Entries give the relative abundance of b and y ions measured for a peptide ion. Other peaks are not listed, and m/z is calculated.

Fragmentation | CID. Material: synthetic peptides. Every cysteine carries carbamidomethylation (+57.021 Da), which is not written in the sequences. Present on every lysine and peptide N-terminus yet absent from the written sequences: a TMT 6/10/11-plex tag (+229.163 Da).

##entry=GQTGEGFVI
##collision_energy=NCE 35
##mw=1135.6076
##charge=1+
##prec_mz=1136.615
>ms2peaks
> 415.25 5 (b2)
> 516.30 7 (b3)
> 573.32 6 (b4)
> 702.36 35 (b5)
> 759.38 20 (b6)
> 906.45 87 (b7)
> 1005.52 100 (b8)

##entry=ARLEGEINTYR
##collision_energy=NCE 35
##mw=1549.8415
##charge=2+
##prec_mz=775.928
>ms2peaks
> 301.21 7 (b1)
> 333.68 1 (y5 2+)
> 338.18 7 (y2)
> 378.73 3 (b5 2+)
> 439.23 7 (y3)
> 443.25 6 (b6 2+)
> 457.31 17 (b2)
> 491.24 3 (y8 2+)
> 499.80 6 (b7 2+)
> 547.78 5 (y9 2+)
> 553.27 10 (y4)
> 556.82 18 (b8 2+)
> 570.39 12 (b3)
> 607.34 24 (b9 2+)
> 625.83 10 (y10 2+)
> 666.36 91 (y5)
> 688.87 36 (b10 2+)
> 699.44 100 (b4)
> 756.46 12 (b5)
> 795.40 3 (y6)
> 852.42 84 (y7)
> 885.50 60 (b6)
> 981.46 20 (y8)
> 998.58 10 (b7)
> 1094.55 35 (y9)
> 1112.63 10 (b8)
> 1213.67 10 (b9)
> 1250.65 1 (y10)
> 1376.74 46 (b10)

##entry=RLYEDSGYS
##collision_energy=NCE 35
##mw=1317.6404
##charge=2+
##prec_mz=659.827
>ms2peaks
> 269.11 2 (y2)
> 386.27 3 (b1)
> 396.23 11 (b4 2+)
> 453.75 100 (b5 2+)
> 497.26 7 (b6 2+)
> 499.36 2 (b2)
> 525.77 16 (b7 2+)
> 528.19 2 (y5)
> 607.31 70 (b8 2+)
> 791.46 3 (b4)
> 906.49 6 (b5)
> 993.52 2 (b6)
> 1050.54 11 (b7)
> 1213.61 1 (b8)

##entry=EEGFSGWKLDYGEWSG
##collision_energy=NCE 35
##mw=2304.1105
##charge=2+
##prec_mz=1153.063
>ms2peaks
> 359.21 3 (b1)
> 488.26 8 (b2)
> 545.28 3 (b3)
> 642.33 1 (y9 2+)
> 690.37 5 (b8 2+)
> 692.35 5 (b4)
> 698.28 4 (y6)
> 735.37 2 (y10 2+)
> 746.91 5 (b9 2+)
> 763.88 3 (y11 2+)
> 779.38 4 (b5)
> 804.43 100 (b10 2+)
> 807.39 2 (y12 2+)
> 813.30 3 (y7)
> 836.40 4 (b6)
> 880.93 5 (y13 2+)
> 885.96 4 (b11 2+)
> 909.44 4 (y14 2+)
> 914.47 8 (b12 2+)
> 926.39 4 (y8)
> 973.96 6 (y15 2+)
> 978.99 12 (b13 2+)
> 1022.48 16 (b7)
> 1072.03 10 (b14 2+)
> 1115.55 3 (b15 2+)
> 1283.65 4 (y9)
> 1379.74 7 (b8)
> 1469.73 3 (y10)
> 1492.82 5 (b9)
> 1526.75 3 (y11)
> 1607.85 4 (b10)
> 1613.78 2 (y12)
> 1817.87 2 (y14)

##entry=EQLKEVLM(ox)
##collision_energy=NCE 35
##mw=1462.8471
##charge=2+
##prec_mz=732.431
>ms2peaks
> 279.14 1 (y2)
> 359.21 5 (b1)
> 479.31 7 (b4 2+)
> 487.27 4 (b2)
> 543.83 42 (b5 2+)
> 593.37 49 (b6 2+)
> 600.36 3 (b3)
> 649.91 100 (b7 2+)
> 864.51 3 (y5)
> 957.61 2 (b4)
> 977.59 1 (y6)
> 1086.66 2 (b5)
> 1105.65 2 (y7)
> 1185.72 2 (b6)
> 1298.81 1 (b7)

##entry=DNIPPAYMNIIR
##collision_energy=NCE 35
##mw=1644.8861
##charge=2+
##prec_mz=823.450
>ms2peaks
> 345.20 13 (b1)
> 401.29 1 (y3)
> 459.24 32 (b2)
> 489.27 3 (y8 2+)
> 537.79 1 (y9 2+)
> 572.32 37 (b3)
> 646.37 3 (y5)
> 669.38 3 (b4)
> 766.43 2 (b5)
> 809.43 3 (y6)
> 837.47 6 (b6)
> 880.47 1 (y7)
> 977.52 9 (y8)
> 1000.53 4 (b7)
> 1074.58 100 (y9)
> 1131.57 1 (b8)
> 1187.66 7 (y10)
> 1245.61 3 (b9)
> 1301.70 12 (y11)
> 1358.70 2 (b10)
> 1471.78 4 (b11)

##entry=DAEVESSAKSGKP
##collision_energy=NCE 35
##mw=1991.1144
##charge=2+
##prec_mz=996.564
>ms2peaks
> 345.20 6 (b1)
> 416.23 2 (b2)
> 473.33 2 (y2)
> 530.35 3 (y3)
> 545.28 8 (b3)
> 566.86 1 (y7 2+)
> 610.37 3 (y8 2+)
> 617.38 5 (y4)
> 644.35 6 (b4)
> 674.90 2 (y9 2+)
> 688.38 3 (b9 2+)
> 724.43 5 (y10 2+)
> 731.89 1 (b10 2+)
> 760.40 2 (b11 2+)
> 773.39 9 (b5)
> 788.95 2 (y11 2+)
> 824.47 39 (y12 2+)
> 860.42 5 (b6)
> 939.03 100 (b12 2+)
> 947.45 16 (b7)
> 974.64 8 (y5)
> 1018.49 2 (b8)
> 1045.68 3 (y6)
> 1132.71 4 (y7)
> 1219.74 8 (y8)
> 1348.78 6 (y9)
> 1375.75 5 (b9)
> 1447.85 4 (y10)
> 1462.78 2 (b10)
> 1519.80 2 (b11)
> 1647.93 4 (y12)

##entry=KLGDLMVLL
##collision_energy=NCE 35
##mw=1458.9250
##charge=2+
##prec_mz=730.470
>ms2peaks
> 245.19 1 (y2)
> 344.25 1 (y3)
> 436.78 28 (b4 2+)
> 493.33 8 (b5 2+)
> 558.85 46 (b6 2+)
> 587.43 2 (b1)
> 608.38 100 (b7 2+)
> 664.92 85 (b8 2+)
> 700.51 2 (b2)
> 703.41 1 (y6)
> 872.56 3 (b4)
> 873.51 1 (y8)
> 985.64 2 (b5)
> 1116.69 4 (b6)
> 1215.75 3 (b7)

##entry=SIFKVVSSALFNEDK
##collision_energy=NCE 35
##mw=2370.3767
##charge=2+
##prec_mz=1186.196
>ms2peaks
> 376.28 48 (y1)
> 430.29 5 (b2)
> 491.30 13 (y2)
> 576.81 4 (y8 2+)
> 577.35 9 (b3)
> 610.39 2 (b7 2+)
> 620.35 10 (y3)
> 653.91 2 (b8 2+)
> 669.86 1 (y10 2+)
> 689.43 7 (b9 2+)
> 734.39 28 (y4)
> 745.97 9 (b10 2+)
> 819.51 2 (b11 2+)
> 876.53 10 (b12 2+)
> 881.46 39 (y5)
> 898.02 12 (y12 2+)
> 934.61 53 (b4)
> 941.05 5 (b13 2+)
> 971.56 16 (y13 2+)
> 994.54 23 (y6)
> 998.56 29 (b14 2+)
> 1028.10 17 (y14 2+)
> 1033.68 57 (b5)
> 1065.58 33 (y7)
> 1132.75 85 (b6)
> 1152.61 36 (y8)
> 1219.78 20 (b7)
> 1239.64 66 (y9)
> 1306.81 18 (b8)
> 1338.71 49 (y10)
> 1377.85 25 (b9)
> 1437.78 44 (y11)
> 1490.93 38 (b10)
> 1638.00 29 (b11)
> 1752.05 15 (b12)
> 1795.04 13 (y12)
> 1881.09 21 (b13)
> 1942.10 10 (y13)
> 1996.12 100 (b14)

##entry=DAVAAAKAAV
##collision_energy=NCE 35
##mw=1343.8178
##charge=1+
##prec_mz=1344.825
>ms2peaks
> 416.23 4 (b2)
> 515.30 9 (b3)
> 586.34 14 (b4)
> 617.42 9 (y4)
> 657.38 17 (b5)
> 688.46 11 (y5)
> 728.41 16 (b6)
> 759.49 10 (y6)
> 830.53 15 (y7)
> 929.60 5 (y8)
> 1000.64 52 (y9)
> 1085.67 100 (b7)
> 1156.71 90 (b8)
> 1227.75 76 (b9)